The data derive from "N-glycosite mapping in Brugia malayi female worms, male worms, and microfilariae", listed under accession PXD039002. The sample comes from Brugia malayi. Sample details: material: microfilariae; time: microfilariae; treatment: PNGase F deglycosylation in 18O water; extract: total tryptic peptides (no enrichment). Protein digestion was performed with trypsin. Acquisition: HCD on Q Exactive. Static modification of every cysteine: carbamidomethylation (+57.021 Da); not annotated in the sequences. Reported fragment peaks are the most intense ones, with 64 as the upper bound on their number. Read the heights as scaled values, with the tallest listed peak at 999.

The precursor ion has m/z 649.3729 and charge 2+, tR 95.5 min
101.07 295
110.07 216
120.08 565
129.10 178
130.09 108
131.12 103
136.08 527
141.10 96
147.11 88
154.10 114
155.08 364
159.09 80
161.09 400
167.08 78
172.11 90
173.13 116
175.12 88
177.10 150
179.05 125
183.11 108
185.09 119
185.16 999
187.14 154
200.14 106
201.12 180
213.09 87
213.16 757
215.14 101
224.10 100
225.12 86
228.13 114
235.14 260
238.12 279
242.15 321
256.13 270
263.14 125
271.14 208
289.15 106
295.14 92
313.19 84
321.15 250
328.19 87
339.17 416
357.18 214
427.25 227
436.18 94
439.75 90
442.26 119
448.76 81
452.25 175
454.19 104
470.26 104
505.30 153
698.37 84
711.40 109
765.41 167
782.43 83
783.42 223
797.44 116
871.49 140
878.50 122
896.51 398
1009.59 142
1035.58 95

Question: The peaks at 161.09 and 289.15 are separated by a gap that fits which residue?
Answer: The spacing comes out at 128.06. That corresponds to glutamine (Q), residue mass 128.06.

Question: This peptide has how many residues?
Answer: 13 residues long.

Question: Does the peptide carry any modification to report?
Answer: No, there is none to report.

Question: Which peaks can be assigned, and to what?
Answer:
| m/z | ion |
|---|---|
| 161.09 | y2+ +AA |
| 289.15 | y3+ +Q |
| 871.49 | y9+ |
| 213.16 | b2+ +VL |
| 427.25 | b4+ +VD |
| 783.42 | b8+ |
| 896.51 | b9+ +I |
| 1009.59 | b10+ +L |
| 271.14 | y3-H2O+ |
| 765.41 | b8-H2O+ |
| 878.50 | b9-H2O+ |
| 185.16 | a2+ |
| 238.12 | internal PGT-H2O |
| 256.13 | internal PGT |
| 313.19 | internal LQA |
| 328.19 | internal LVD |
| 357.18 | internal PGTT |
| 470.26 | internal PGTTI |
| 101.07 | imm. Q |

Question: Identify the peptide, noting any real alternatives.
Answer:
1. VLVDPGTTILQAA (near certain)

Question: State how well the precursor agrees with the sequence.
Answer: The theoretical value, m/z 649.3717, yields a relative error of +1.8 ppm.